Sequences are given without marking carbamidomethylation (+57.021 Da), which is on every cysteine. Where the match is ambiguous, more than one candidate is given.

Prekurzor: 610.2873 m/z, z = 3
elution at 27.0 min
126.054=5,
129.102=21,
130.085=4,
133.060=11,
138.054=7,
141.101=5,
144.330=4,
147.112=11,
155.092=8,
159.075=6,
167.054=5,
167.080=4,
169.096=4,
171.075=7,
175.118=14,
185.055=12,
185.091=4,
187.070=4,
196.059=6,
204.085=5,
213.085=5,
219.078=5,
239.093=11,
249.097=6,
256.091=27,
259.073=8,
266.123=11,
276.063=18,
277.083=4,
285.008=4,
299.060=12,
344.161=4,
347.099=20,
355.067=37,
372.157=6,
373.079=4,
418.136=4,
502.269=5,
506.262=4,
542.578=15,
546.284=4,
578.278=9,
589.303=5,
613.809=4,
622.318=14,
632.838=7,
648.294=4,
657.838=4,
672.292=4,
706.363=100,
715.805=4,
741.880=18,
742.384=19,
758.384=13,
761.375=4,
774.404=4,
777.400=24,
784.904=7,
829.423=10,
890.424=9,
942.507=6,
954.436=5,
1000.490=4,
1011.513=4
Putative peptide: DCAAPAPSERPTSVSAGR [very likely, 90%]
Modifications: only the fixed ones
Precursor error: -7.3 ppm
Explained intensity: 38%
Backbone bonds with an ion: 7 of 17
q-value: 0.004
From protein: non-specific serine/threonine protein kinase (MAST2, A0A671W6W1)
Organism: Sparus aurata
Measured neutral mass: 1827.840 Da
Stretches of unproven order: D1-C2, P7-R10, P11-G17
Assigned peaks:
| m/z | ion |
|---|---|
| 175.118 | y_1 |
| 276.063 | b_2 |
| 347.099 | b_3 |
| 418.136 | b_4 |
| 613.809 | y_12-NH3++ |
| 622.318 | y_12++ |
| 657.838 | y_13++ |
| 706.363 | y_14++ |
| 741.880 | y_15++ |
| 742.384 | y_15++ iso1 |
| 774.404 | y_8 |
| 777.400 | y_16++ |

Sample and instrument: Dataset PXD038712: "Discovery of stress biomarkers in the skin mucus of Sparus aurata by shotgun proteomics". Sample origin: Sparus aurata. Experimental condition: material: skin mucus; treatment: hypoxia. The peptides come from proteins digested with trypsin. The spectra were recorded on Q Exactive.